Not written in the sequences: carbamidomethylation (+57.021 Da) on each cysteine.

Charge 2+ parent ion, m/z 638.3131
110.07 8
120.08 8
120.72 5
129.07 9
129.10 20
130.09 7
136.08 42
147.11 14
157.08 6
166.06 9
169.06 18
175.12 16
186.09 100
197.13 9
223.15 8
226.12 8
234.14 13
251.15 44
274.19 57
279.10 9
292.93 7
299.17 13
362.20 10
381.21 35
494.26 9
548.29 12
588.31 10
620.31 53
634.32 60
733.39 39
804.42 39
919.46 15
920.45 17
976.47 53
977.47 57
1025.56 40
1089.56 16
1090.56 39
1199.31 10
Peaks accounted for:
169.06 → b2-NH3+
175.12 → y1+
186.09 → b2+
274.19 → y2+
299.17 → b3+
634.32 → y6+
733.39 → y7+
804.42 → y8+
919.46 → y9+
976.47 → y10+
977.47 → y10+ 13C
1089.56 → y11+
1090.56 → y11+ 13C
Ranked matches:
#1 GQLGDAVSGTDVR picked at isotope +1 | probable
Chemical formula: C51H87N17O21
Share of listed intensity explained: 55%
Protein: LIM and calponin homology domains-containing protein 1 (LIMCH1, Q9UPQ0)
Species: Homo sapiens
Measured neutral mass: 1274.612 Da (M+1 peak)

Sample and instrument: The material is from Homo sapiens. Proteins were cut into peptides with trypsin. Peptides were fragmented with HCD.